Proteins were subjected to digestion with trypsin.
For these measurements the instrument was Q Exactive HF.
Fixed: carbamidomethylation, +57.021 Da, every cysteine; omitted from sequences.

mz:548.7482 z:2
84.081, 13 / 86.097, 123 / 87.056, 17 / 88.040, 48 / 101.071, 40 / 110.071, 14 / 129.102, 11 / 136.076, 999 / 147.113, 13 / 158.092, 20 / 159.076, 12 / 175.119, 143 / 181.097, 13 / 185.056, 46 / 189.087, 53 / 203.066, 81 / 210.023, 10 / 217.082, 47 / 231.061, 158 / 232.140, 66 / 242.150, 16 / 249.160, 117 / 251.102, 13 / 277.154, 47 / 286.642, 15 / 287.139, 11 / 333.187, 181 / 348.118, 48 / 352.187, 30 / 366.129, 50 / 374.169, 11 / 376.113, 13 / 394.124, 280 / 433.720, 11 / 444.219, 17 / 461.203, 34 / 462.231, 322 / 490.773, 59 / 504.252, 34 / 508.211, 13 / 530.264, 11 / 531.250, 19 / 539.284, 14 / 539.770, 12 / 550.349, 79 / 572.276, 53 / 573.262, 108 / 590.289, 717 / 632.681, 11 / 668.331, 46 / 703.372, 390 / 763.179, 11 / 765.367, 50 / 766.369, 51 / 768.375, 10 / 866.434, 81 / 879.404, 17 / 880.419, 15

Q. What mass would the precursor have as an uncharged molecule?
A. 1095.482 Da; that is (m/z − 1.00728) times 2.

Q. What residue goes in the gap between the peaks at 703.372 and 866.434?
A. The match is tyrosine (Y): gap 163.062, residue mass 163.063.

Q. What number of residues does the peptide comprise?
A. Length: 9 residues.

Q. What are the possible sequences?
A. DDYLQETGR [0.99]

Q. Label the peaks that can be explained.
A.
136.076 imm(Y)
590.289 y5
703.372 y6
462.231 y4
394.124 b3
333.187 y3
231.061 b2
175.119 y1
86.097 imm(L/I)
249.160 YL-CO internal
573.262 y5-NH3
866.434 y7
203.066 a2
232.140 y2
572.276 y5-H2O
366.129 a3
88.040 a1
277.154 YL internal
101.071 imm(Q)
352.187 y6^2
158.092 y1-NH3
444.219 y4-H2O
242.150 LQ internal
286.642 y5-H2O^2
376.113 b3-H2O
159.076 TG internal
433.720 y7^2

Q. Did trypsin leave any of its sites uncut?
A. Zero missed sites.